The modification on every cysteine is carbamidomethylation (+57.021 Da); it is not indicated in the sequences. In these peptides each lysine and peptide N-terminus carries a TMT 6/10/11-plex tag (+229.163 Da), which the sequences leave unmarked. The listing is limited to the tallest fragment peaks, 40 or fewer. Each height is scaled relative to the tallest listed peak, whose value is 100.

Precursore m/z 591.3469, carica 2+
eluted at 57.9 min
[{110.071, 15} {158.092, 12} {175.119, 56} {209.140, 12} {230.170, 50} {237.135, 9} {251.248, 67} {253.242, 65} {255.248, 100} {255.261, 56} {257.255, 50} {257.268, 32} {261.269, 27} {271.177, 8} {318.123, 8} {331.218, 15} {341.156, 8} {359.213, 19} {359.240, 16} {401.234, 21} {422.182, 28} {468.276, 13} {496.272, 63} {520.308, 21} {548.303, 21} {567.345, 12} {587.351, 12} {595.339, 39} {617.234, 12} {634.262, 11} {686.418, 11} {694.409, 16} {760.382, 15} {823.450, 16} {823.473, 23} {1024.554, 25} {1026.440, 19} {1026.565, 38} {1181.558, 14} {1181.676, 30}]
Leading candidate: EHVVEALR, very high
Modified residues: only the fixed ones
Elemental formula: C49[13C]4H89N14[15N]O15
Calculated monoisotopic mass: 1180.6767 Da
Bond coverage: 6 of 7
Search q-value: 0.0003
Order taken from the database: A6-L7
Assigned peaks:
[{110.071, 15}[immonium H] {158.092, 12}[y1-NH3] {175.119, 56}[y1] {209.140, 12}[?] {230.170, 50}[tag ion] {237.135, 9}[?] {251.248, 67}[?] {253.242, 65}[?] {255.248, 100}[?] {255.261, 56}[?] {257.255, 50}[?] {257.268, 32}[?] {261.269, 27}[?] {271.177, 8}[y2-NH3] {318.123, 8}[?] {331.218, 15}[a1] {341.156, 8}[?] {359.213, 19}[b1] {359.240, 16}[y3] {401.234, 21}[?] {422.182, 28}[?] {468.276, 13}[a2] {496.272, 63}[b2] {520.308, 21}[?] {548.303, 21}[?] {567.345, 12}[a3] {587.351, 12}[y5] {595.339, 39}[b3] {617.234, 12}[?] {634.262, 11}[?] {686.418, 11}[y6] {694.409, 16}[b4] {760.382, 15}[?] {823.450, 16}[b5] {823.473, 23}[y7] {1024.554, 25}[?] {1026.440, 19}[?] {1026.565, 38}[?] {1181.558, 14}[?] {1181.676, 30}[prec]]

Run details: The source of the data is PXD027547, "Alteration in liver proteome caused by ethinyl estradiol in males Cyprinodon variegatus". Origin (species): Cyprinodon variegatus. Liver proteins extracted in urea/thiourea/CHAPS by sonication, acetone precipitated, trypsin digested, TMT10-plex labelled, pooled, high-pH reversed-phase fractionated into 8 fractions; nanoLC (EASY-nLC) ESI-MS/MS on LTQ Orbitrap Elite. The sample: run type: fraction series; material: liver; sex: male; TMT mix: 5 ethinyl estradiol 100 ng/L pools and 5 solvent control (DMSO) pools; time: 7 days exposure. Peptides were generated by digestion with trypsin. The instrument in this experiment was LTQ Orbitrap Elite.